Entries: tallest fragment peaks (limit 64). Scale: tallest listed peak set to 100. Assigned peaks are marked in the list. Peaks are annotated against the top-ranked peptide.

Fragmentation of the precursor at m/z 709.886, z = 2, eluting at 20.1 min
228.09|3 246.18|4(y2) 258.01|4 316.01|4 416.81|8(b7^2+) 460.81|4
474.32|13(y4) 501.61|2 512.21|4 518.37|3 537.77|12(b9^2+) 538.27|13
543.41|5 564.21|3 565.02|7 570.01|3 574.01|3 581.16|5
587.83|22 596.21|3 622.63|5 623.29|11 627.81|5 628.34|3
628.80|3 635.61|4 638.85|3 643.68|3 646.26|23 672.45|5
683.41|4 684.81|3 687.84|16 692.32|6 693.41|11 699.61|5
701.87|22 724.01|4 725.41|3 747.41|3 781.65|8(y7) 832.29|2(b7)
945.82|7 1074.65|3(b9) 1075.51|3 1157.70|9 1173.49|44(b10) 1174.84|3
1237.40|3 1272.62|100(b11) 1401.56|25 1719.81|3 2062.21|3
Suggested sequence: TRHNEGHIEVVK, high, 99%
Molecular formula: C60H99N21O19
Monoisotopic mass: 1417.7426 Da
Intensity explained: 40%
Backbone bonds with an ion: 6 of 11
Protein's organism: Desulfonema magnum
Precursor neutral mass: 1417.757 Da
Order not shown by the fragments: T1-E5, G6-H7

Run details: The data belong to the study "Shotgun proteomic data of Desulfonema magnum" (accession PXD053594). The analysed material came from Desulfonema magnum str. Montpellier. Cell pellets lysed in urea/thiourea buffer, reduced, alkylated, in-solution trypsin digest (1 µg); nanoLC trap-column with 25 cm C18 column, 240 min gradient; captive spray ESI, amaZon speed ETD ion trap, positive mode, top-20 MS/MS. Sample conditions: material: cells; medium: propionate; extract: whole-cell lysate, in-solution tryptic digest (shotgun). Digest: trypsin. For these measurements the instrument was Bruker Daltonics amaZon series. MS2 resolution: low (0.5 m/z tolerance).